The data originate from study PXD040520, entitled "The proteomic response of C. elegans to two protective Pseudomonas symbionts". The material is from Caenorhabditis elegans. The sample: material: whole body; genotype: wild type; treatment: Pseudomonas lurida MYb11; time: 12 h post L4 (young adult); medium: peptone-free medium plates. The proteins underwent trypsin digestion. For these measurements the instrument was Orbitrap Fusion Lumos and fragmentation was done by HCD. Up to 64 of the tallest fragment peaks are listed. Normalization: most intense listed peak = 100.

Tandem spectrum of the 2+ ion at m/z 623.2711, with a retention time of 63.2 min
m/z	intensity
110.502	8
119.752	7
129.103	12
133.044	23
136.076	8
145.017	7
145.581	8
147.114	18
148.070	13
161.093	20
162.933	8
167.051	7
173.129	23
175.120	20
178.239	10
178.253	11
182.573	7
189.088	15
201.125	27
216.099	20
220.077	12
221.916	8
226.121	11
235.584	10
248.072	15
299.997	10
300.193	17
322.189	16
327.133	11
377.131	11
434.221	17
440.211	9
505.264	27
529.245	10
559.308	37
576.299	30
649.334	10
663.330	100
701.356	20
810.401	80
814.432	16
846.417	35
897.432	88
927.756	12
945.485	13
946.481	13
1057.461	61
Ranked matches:
* TSC(cam)SFSAAMQR (near certain, 99%)
Mods: carbamidomethylation on C3; Calculated monoisotopic mass: 1244.5278 Da; Precursor error: -0.1 ppm; Intensity explained: 53%; Backbone bonds with an ion: 8 of 10; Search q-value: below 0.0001; Order taken from the database: T1-S2, M9-Q10
Ion assignments:
m/z 663.330: y(6)
m/z 897.432: y(8)
m/z 810.401: y(7)
m/z 1057.461: y(9)
m/z 576.299: y(5)
m/z 505.264: y(4)
m/z 133.044: imm(C(cam))
m/z 175.120: y(1)
m/z 161.093: a(2)
m/z 434.221: y(3)
m/z 189.088: b(2)
m/z 248.072: internal SC(cam)
m/z 220.077: internal SC(cam)-CO
m/z 440.211: y(8)-H2O^2